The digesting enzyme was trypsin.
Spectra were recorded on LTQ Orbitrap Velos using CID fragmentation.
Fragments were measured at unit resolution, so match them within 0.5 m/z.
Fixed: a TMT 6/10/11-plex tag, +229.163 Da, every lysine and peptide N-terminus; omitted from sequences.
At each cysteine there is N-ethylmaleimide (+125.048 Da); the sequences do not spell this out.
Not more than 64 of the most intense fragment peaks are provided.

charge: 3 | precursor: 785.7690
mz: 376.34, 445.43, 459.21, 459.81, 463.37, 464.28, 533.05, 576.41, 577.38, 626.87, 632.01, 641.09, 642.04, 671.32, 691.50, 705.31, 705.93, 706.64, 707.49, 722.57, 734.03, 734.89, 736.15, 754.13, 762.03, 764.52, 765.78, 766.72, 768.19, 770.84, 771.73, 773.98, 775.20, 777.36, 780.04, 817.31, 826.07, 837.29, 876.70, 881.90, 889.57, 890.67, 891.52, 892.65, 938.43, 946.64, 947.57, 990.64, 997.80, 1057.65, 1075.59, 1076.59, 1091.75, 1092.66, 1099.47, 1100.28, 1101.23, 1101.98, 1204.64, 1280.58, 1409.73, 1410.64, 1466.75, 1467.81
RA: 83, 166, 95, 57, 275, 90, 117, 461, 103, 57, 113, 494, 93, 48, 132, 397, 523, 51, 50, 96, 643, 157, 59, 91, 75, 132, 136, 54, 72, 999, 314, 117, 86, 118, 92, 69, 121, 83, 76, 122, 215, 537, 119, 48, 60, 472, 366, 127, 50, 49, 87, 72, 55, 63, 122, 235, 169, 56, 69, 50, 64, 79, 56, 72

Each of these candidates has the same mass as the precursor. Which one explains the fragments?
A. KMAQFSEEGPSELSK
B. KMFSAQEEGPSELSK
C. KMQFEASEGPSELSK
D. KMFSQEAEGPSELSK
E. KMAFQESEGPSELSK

Answer: A

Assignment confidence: almost certain
What each peak is: 376.34 = y1, 445.43 = y6^2 or y2-18, 459.21 = b4^2, 463.37 = y2, 464.28 = y2+i, 533.05 = b5^2, 576.41 = y3, 577.38 = y3+i, 632.01 = b7-18^2, 641.09 = b7^2, 705.31 = b8^2 or y4, 734.03 = b9^2, 780.04 = precursor-18^3, 826.07 = b11^2, 889.57 = y6, 890.67 = b12^2, 946.64 = y7, 947.57 = y7+i, 990.64 = b14^2, 1057.65 = y8-18, 1075.59 = y8, 1076.59 = y8+i, 1204.64 = y9, 1409.73 = b8, 1466.75 = b9